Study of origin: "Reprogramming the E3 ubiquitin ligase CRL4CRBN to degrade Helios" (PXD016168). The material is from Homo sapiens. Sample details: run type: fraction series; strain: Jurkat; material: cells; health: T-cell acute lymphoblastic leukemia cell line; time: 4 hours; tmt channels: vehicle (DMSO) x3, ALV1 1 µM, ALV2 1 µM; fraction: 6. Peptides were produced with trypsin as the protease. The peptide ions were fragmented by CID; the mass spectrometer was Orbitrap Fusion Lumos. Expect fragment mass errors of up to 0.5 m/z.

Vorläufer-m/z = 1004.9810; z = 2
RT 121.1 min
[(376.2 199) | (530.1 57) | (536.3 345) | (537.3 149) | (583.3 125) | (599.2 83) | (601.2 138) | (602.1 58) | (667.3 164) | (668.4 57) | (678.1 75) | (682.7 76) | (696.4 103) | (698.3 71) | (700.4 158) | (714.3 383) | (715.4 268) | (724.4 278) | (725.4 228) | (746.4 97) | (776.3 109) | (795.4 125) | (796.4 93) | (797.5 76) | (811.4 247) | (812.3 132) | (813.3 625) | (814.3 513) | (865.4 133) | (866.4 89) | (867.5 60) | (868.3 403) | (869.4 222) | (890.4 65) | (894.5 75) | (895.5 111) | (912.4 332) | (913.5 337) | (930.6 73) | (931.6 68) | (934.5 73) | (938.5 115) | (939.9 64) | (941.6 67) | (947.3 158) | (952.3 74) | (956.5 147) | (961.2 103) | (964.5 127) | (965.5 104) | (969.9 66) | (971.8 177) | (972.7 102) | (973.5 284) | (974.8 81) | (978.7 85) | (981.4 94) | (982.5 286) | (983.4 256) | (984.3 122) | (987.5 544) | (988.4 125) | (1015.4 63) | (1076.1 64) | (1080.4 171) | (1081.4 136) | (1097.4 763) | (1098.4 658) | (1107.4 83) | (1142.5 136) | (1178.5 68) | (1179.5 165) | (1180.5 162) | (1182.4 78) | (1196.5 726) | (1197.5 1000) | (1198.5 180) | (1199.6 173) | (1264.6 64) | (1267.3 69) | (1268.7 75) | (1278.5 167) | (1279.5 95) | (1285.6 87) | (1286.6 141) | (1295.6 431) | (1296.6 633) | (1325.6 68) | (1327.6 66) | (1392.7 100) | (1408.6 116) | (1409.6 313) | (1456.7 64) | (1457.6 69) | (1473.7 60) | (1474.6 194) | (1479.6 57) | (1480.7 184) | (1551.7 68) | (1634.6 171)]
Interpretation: DDDIAALVVDNGSGMC[Carbamidomethyl]K[TMT6plex]
Reliability: confident, 99%
Runners-up: none
Modifications: carbamidomethylation on C16 and a TMT 6/10/11-plex tag on K17 | Elemental formula: C79[13C]4H138N21[15N]O31S2 | Precursor mass error: +1.5 ppm | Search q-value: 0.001 | From protein: Actin, cytoplasmic 1 (ACTB, P60709) | Measured neutral mass: 2007.947 Da | Residues the ladder does not order: D1-A5
Labelled peaks: y8 1097.4; y9 1196.5; y8 isotope 1098.4; b8 813.3; y10 1295.6; y6 868.3; b7 714.3; y2 536.3; b9 912.4; y7 982.5; y4 724.4; y5 811.4; y6 isotope 869.4; y1 376.2; y8-NH3 1080.4; y9-NH3 1179.5; y3 667.3; y2 isotope 537.3; b6 601.2; y8-NH3 isotope 1081.4; y5 isotope 812.3; b6-H2O 583.3; b8-H2O 795.4; y11 1408.6; b13 1285.6; b9-H2O 894.5; b15-NH3 isotope 1457.6; b14-NH3 1325.6; y9-H2O 1178.5; b15-NH3 1456.7; b15 1473.7; b6 isotope 602.1; b5 530.1; y3 isotope 668.4; y12 1479.6